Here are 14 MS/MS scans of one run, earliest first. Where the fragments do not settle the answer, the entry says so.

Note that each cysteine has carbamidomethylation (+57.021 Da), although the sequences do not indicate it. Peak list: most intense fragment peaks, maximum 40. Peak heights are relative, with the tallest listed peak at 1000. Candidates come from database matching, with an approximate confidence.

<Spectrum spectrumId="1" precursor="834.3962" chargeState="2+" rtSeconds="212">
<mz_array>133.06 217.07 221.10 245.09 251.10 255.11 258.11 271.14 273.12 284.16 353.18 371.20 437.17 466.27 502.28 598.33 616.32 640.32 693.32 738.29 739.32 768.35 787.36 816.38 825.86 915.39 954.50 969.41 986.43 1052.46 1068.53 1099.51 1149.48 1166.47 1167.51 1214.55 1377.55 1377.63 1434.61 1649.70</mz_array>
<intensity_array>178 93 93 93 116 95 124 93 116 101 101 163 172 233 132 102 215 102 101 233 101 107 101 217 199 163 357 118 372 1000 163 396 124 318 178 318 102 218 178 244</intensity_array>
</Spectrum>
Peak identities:
284.16 → b3-H2O
371.20 → b4-H2O
502.28 → b5
616.32 → b6
954.50 → y9-H3PO4
1052.46 → y9
1068.53 → y10-H3PO4
1149.48 → y10-NH3
Peptide call: ISTSINPETSVQS(ph)PK
Confidence: low, 55%
Could also be: none of these - low, 45%

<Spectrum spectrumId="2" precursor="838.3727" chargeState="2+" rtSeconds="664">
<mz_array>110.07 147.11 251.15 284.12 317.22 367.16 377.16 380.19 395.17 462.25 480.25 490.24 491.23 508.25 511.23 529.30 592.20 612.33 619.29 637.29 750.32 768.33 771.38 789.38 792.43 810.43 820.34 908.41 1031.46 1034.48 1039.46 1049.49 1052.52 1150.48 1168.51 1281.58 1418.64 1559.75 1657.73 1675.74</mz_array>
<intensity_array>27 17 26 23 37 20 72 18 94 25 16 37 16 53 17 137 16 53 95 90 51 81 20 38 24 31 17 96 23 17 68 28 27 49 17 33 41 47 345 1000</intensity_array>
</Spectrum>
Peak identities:
110.07 → immonium H
147.11 → y1
251.15 → int HL
317.22 → y3
377.16 → b3-H2O
380.19 → int HLE
395.17 → b3
490.24 → b4-H2O
491.23 → b4-NH3
508.25 → b4
511.23 → y9-H2O++
529.30 → y5
592.20 → int PTT(ph)PD
612.33 → y6-H3PO4
619.29 → b5-H2O
637.29 → b5
750.32 → b6-H2O
768.33 → b6
789.38 → parent-H3PO4++
810.43 → y8-H3PO4
908.41 → y8
1039.46 → y9
1049.49 → b9-H3PO4
1150.48 → y10-H2O
1168.51 → y10
1281.58 → y11
1418.64 → y12
1675.74 → parent
Peptide call: EQHLEMPTT(ph)PDAVK
Confidence: fairly high, 95%
Modifications: phosphorylation on T9
Formula: C68H111N18O27PS
Precursor mass error: -0.9 ppm
Bonds covered: 8 of 13

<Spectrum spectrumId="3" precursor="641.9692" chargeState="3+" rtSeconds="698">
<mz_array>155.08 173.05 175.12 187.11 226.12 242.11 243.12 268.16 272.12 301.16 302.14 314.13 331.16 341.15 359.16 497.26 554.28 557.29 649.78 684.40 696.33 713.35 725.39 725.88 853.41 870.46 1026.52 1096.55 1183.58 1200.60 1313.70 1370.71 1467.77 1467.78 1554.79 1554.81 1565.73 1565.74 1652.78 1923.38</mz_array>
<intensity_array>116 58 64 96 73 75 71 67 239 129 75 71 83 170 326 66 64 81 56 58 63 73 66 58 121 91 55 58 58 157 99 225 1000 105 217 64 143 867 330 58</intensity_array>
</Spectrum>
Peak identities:
155.08 → int PG
173.05 → b2
175.12 → y1
187.11 → int VS
242.11 → int SPG
272.12 → b3
302.14 → int DVS
341.15 → b4-H2O
359.16 → b4
557.29 → y11-H3PO4++
649.78 → y12++
684.40 → y6-H3PO4
713.35 → b8
870.46 → y8-H3PO4
1200.60 → y12-H3PO4
1313.70 → y13-H3PO4
1370.71 → y14-H3PO4
1467.77 → y15-H3PO4
1554.81 → y16-H3PO4
1565.74 → y15
1652.78 → y16
Peptide call: GDVSPGLSSGVGELGS(ph)NRR
Confidence: fairly high, 85%
Could also be: GDVSPGLSS(ph)GVGELGSNRR - very low, 10%
Localization is not certain.
Modifications: phosphorylation on S16
Formula: C74H127N26O32P
Precursor mass error: +0.5 ppm
Bonds covered: 6 of 18

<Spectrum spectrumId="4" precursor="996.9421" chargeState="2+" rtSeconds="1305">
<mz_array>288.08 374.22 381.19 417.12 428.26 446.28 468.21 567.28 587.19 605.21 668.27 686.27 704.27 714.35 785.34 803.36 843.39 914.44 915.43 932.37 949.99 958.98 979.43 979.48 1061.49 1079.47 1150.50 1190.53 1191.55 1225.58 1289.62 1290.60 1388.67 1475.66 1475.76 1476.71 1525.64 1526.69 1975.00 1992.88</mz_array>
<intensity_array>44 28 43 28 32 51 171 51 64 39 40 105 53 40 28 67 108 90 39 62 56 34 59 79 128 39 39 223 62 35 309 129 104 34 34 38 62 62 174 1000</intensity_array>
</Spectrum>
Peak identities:
288.08 → b3
381.19 → y3
417.12 → b4
468.21 → y4
567.28 → y5
587.19 → b6-H2O
605.21 → b6
686.27 → b7-H2O
704.27 → b7
714.35 → y6
785.34 → b8-H2O
803.36 → b8
843.39 → y7
914.44 → y8
932.37 → b9
1061.49 → y9
1079.47 → b10
1150.50 → b11
1190.53 → y10
1289.62 → y11
1388.67 → y12
1992.88 → parent
Peptide call: DGDETSVVEFAEFVSSM(ox)K
Confidence: high, 99%
Modifications: oxidation on M17
Formula: C85H129N19O34S
Precursor mass error: +1.3 ppm
Bonds covered: 12 of 17
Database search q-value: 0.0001

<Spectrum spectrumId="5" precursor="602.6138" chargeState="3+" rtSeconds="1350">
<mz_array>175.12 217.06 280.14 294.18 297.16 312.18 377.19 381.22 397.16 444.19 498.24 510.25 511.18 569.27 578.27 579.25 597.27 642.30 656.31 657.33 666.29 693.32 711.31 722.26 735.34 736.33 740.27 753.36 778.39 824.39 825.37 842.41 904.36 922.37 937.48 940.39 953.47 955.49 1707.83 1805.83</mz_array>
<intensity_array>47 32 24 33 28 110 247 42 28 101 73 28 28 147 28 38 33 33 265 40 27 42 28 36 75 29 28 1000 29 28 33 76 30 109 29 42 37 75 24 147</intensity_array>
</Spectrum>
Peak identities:
175.12 → y1
297.16 → b3-H3PO4
312.18 → y2
377.19 → y7++
444.19 → b4-H3PO4
498.24 → y4
569.27 → y5
579.25 → int PSAGEH
642.30 → b6-H3PO4
656.31 → y6
722.26 → b6-H2O
735.34 → y7-H2O
736.33 → y7-NH3
740.27 → b6
753.36 → y7
842.41 → b8-H3PO4
922.37 → b8-H2O
940.39 → b8
953.47 → y9
955.49 → b9-H3PO4
Peptide call: LNS(ph)M(ox)PTLSIPSAGEHR
Confidence: fairly high, 90%
Could also be: LNSM(ox)PT(ph)LSIPSAGEHR - very low, 5%
Localization is not certain.
Modifications: phosphorylation on S3 and oxidation on M4
Formula: C72H121N22O28PS
Precursor mass error: +0.9 ppm
Bonds covered: 9 of 15

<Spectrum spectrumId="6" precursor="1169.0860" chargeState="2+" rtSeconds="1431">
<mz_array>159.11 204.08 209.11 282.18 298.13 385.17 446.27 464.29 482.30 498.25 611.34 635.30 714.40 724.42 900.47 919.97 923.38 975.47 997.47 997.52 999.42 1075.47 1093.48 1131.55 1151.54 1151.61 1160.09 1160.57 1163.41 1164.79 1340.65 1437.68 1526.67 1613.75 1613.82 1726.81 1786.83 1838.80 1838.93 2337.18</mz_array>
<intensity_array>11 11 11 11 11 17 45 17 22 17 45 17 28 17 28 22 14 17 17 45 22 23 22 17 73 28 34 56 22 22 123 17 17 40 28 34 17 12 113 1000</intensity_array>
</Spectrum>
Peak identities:
282.18 → b3
385.17 → int PAES
498.25 → b5
611.34 → b6
724.42 → b7
900.47 → y6
997.47 → y7-H2O
997.52 → b10
1160.09 → parent-H2O++
1160.57 → parent-NH3++
1340.65 → y10
1613.75 → y13
1726.81 → y14
1786.83 → b16
2337.18 → parent
Peptide call: IPAESLLSGEPVEDWYQLYK
Confidence: fairly high, 90%
Modifications: none
Formula: C109H161N23O34
Precursor mass error: -0.1 ppm
Bonds covered: 7 of 19
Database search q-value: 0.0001

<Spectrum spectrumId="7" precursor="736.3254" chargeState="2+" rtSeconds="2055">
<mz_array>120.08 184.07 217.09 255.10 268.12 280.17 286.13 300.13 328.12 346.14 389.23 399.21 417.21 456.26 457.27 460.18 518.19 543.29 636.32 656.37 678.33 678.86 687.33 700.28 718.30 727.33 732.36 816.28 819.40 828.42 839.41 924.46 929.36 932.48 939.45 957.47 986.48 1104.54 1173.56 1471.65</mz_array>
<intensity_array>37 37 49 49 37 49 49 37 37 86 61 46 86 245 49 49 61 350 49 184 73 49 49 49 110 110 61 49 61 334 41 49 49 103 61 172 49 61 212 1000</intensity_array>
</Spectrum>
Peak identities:
417.21 → b4-H3PO4
456.26 → y4
543.29 → y5
656.37 → y6
687.33 → parent-H3PO4++
718.30 → b7-H3PO4
727.33 → parent-H2O++
816.28 → b7
828.42 → y8
929.36 → b8
939.45 → y9-H2O
957.47 → y9
1104.54 → y10
1173.56 → y11-H3PO4
1471.65 → parent
Peptide call: LSS(ph)FEGDLSPSPR
Confidence: fairly high, 85%
Could also be: LS(ph)SFEGDLSPSPR - very low, 15%
Localization is not certain.
Modifications: phosphorylation on S3
Formula: C60H95N16O25P
Precursor mass error: -2.0 ppm
Bonds covered: 6 of 12

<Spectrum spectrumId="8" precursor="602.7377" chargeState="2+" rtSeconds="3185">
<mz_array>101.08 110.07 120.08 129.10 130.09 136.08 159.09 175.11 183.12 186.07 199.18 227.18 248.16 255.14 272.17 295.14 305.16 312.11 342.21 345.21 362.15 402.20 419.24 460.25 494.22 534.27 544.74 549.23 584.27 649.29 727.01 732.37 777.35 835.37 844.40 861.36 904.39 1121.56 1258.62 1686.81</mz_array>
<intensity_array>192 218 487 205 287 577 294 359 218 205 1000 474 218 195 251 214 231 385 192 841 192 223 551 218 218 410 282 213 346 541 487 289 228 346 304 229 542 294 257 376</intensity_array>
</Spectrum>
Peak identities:
120.08 → immonium F
159.09 → immonium W
175.11 → a2
272.17 → y2
419.24 → y3
534.27 → y4
649.29 → y5
835.37 → y6
904.39 → y7-H3PO4
Peptide call: TTS(ph)WDDFPR
Confidence: fairly high, 85%
Could also be: T(ph)TSWDDFPR - very low, 5%; TT(ph)SWDDFPR - very low, 5%
Localization is not certain.
Modifications: phosphorylation on S3
Formula: C50H70N13O20P
Precursor mass error: +0.9 ppm
Bonds covered: 5 of 8

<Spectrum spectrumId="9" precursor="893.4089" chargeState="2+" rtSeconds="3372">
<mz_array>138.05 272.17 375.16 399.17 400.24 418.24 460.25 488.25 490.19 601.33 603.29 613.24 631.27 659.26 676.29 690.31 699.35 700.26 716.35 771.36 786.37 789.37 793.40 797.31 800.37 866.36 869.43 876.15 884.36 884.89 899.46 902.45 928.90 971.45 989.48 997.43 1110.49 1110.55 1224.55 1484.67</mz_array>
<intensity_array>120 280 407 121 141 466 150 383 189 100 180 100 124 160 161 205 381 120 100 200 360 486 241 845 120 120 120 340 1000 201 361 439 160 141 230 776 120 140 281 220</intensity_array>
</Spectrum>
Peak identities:
272.17 → y2
490.19 → int DPYN
601.33 → int PYNIL
613.24 → y5
659.26 → b6-NH3
676.29 → b6
699.35 → y7-H3PO4
700.26 → y6
771.36 → b7-H2O
786.37 → y8-H3PO4
789.37 → b7
797.31 → y7
884.36 → y8
884.89 → parent-NH3++
899.46 → y9-H3PO4
902.45 → b8
989.48 → b9
997.43 → y9
1224.55 → y11
1484.67 → y13
Peptide call: VSDPYNILSPSSSS(ph)PR
Confidence: medium, 75%
Could also be: VSDPYNILSPSSS(ph)SPR - very low, 10%; VSDPYNILSPSS(ph)SSPR - very low, 10%; VSDPYNILSPS(ph)SSSPR - very low, 5%
Localization is not certain.

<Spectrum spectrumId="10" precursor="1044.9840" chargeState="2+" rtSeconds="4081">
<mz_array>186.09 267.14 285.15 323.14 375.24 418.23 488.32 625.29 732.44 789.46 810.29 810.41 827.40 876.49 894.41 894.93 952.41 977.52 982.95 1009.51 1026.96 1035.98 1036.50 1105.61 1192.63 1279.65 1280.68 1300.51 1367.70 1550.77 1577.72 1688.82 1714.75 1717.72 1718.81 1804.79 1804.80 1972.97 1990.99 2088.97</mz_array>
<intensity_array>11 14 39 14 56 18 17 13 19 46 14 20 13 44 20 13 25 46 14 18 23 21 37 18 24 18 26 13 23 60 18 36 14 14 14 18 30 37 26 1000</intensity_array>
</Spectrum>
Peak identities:
267.14 → b3-H2O
285.15 → b3
375.24 → y3
488.32 → y4
625.29 → b7-H3PO4
732.44 → y6
789.46 → y7
810.29 → b8
810.41 → y16-H3PO4++
876.49 → y8
894.41 → y17-NH3++
1035.98 → parent-H2O++
1105.61 → y10
1192.63 → y11
1279.65 → y12
1300.51 → b13
1550.77 → y15
1714.75 → b17
1804.80 → y17
Peptide call: NAVSS(ph)PSSSSQTSGPFLSLR
Confidence: fairly high, 90%
Could also be: NAVS(ph)SPSSSSQTSGPFLSLR - very low, 5%
Localization is not certain.
Modifications: phosphorylation on S5
Formula: C84H138N25O35P
Precursor mass error: +0.5 ppm
Bonds covered: 10 of 19

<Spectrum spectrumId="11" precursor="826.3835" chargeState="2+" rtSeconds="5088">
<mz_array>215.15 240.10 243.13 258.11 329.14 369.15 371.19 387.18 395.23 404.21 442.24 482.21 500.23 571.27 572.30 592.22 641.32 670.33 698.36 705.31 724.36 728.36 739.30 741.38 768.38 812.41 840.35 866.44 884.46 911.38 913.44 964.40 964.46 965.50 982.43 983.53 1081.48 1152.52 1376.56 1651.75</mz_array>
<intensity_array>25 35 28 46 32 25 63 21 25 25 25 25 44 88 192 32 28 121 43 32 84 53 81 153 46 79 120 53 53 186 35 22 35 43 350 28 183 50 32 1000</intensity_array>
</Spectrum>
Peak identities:
240.10 → int EQ-H2O
243.13 → b2
258.11 → int EQ
371.19 → b3
387.18 → y3-NH3
404.21 → y3
500.23 → b4
571.27 → b5
572.30 → y5
641.32 → y6-H3PO4
670.33 → b6
705.31 → y13++
724.36 → b7-NH3
739.30 → y6
741.38 → b7
812.41 → b8
840.35 → y7
884.46 → y9-H3PO4
911.38 → y8
964.40 → y9-H2O
982.43 → y9
983.53 → y10-H3PO4
1081.48 → y10
1152.52 → y11
1651.75 → parent
Peptide call: LEQEAVAATS(ph)PAQEK
Confidence: high, 99%
Modifications: phosphorylation on S10
Formula: C66H111N18O29P
Precursor mass error: +1.4 ppm
Bonds covered: 10 of 14
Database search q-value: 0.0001

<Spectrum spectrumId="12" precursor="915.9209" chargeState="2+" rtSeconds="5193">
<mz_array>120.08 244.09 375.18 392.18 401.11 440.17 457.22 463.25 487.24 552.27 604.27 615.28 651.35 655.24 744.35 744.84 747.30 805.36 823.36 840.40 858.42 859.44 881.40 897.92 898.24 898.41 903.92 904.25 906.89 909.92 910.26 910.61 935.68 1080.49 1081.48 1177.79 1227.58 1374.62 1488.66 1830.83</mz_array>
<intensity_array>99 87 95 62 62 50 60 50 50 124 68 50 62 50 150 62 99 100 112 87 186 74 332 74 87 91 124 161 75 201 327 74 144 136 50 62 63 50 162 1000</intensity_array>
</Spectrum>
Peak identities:
120.08 → immonium F
244.09 → b3
392.18 → int EVY
552.27 → y5
604.27 → b6
651.35 → y6
744.84 → y13++
858.42 → y16++
1080.49 → y10
1227.58 → y11
1374.62 → y12
1488.66 → y13
1830.83 → parent
Peptide call: DAGVNFFDNAEVYANGK
Confidence: high, 99%
Modifications: none
Formula: C81H115N21O28
Precursor mass error: +2.8 ppm
Bonds covered: 8 of 16
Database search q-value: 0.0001

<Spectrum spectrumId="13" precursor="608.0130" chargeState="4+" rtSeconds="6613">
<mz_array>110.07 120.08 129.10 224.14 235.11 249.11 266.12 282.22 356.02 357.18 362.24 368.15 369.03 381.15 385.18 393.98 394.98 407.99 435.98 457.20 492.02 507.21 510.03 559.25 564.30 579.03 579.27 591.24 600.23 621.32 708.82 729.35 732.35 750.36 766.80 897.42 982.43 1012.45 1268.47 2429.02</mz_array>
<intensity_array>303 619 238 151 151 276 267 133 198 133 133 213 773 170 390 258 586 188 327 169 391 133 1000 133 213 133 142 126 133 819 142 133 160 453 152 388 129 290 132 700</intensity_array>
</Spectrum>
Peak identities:
110.07 → immonium H
120.08 → immonium F
266.12 → b2
362.24 → y3
385.18 → b3-H2O
559.25 → b5-H2O
564.30 → y5
600.23 → b11-H2O++
621.32 → y6
729.35 → y14++
732.35 → y7-H2O
750.36 → y7
766.80 → b14++
897.42 → y8
1012.45 → y9
2429.02 → parent
Peptide call: HQHSSS(ph)LDGSTSLDFEGSDSKK
Confidence: very low, 25%
Could also be: HQHS(ph)SSLDGSTSLDFEGSDSKK - very low, 20%; HQHSS(ph)SLDGSTSLDFEGSDSKK - very low, 15%; HQHSSSLDGS(ph)TSLDFEGSDSKK - very low, 15%; none of these - very low, 25%
Localization is not certain.

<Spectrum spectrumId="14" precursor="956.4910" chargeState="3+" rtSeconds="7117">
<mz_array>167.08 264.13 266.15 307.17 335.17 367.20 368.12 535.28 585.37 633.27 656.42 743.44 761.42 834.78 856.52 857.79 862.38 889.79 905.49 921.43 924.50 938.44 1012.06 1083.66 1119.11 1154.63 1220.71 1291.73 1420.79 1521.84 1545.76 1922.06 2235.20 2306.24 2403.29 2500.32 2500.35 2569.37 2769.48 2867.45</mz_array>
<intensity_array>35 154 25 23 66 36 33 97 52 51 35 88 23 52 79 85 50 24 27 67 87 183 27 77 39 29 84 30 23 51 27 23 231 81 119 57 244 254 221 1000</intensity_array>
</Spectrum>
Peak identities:
266.15 → int PPA
367.20 → b4-H3PO4
368.12 → b3
535.28 → b6-H3PO4
585.37 → y5
633.27 → b6
656.42 → y6
743.44 → y7
761.42 → y14++
856.52 → y8
889.79 → y25+++
1012.06 → y19++
1083.66 → y10
1220.71 → y11
1291.73 → y12
1420.79 → y13
1521.84 → y14
1922.06 → y18
2235.20 → y21
2306.24 → y22
2403.29 → y23
2500.35 → y24
2569.37 → y25-H3PO4
2867.45 → parent
Peptide call: SLS(ph)PPAPDTLSSITEAHQVISAPSLIR
Confidence: low, 55%
Could also be: S(ph)LSPPAPDTLSSITEAHQVISAPSLIR - low, 45%
Localization is not certain.

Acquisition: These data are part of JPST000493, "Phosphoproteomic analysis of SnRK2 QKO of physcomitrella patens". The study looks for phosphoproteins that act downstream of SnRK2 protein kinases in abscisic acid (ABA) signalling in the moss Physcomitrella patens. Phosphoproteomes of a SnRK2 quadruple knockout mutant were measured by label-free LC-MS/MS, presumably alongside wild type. Proteins were digested with trypsin. Which instrument? TripleTOF 5600.